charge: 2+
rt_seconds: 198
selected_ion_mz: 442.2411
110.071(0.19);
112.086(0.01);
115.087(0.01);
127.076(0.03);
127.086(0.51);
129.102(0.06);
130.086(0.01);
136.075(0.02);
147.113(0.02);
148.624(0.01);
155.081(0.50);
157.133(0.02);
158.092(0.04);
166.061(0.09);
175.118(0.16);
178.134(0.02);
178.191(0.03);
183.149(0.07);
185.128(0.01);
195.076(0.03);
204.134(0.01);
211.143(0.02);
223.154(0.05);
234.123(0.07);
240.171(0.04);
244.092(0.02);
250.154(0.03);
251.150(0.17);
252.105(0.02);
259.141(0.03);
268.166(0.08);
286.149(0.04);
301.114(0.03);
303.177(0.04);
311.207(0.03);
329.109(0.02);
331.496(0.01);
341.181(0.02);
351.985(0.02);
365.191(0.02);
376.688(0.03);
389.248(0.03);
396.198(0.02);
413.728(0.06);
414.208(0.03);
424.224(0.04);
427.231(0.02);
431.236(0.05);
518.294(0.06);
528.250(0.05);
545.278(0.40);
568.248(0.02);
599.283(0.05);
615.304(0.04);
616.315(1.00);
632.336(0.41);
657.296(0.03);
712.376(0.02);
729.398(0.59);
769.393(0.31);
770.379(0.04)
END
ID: GPLANQQR
Confidence: very strong, 99%
Also possible: none
Modifications: none
Formula: C36H62N14O12
Error: +0.5 ppm
Cleavages seen: 7 of 7
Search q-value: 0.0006
Precursor neutral mass: 882.468 Da
Residues the ladder does not order: none
Peaks accounted for: 616.315 y_5; 729.398 y_6; 127.086 a_2; 155.081 b_2; 545.278 y_4; 175.118 y_1; 268.166 b_3; 183.149 int(PL-28); 413.728 y_7^2+; 528.250 y_4-17; 431.236 y_3; 599.283 y_5-17; 286.149 y_2-17; 240.171 a_3; 303.177 y_2; 158.092 y_1-17; 250.154 b_3-18; 414.208 y_3-17; 712.376 y_6-17; 211.143 int(PL); 157.133 int(LA-28); 427.231 int(LANQ); 185.128 int(LA); 112.086 immonium R-17

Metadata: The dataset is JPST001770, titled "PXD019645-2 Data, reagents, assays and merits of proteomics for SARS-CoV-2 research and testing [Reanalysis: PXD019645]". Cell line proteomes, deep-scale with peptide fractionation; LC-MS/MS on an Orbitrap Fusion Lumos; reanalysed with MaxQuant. Protease used: trypsin. Mass spectrometer used: Orbitrap Fusion Lumos.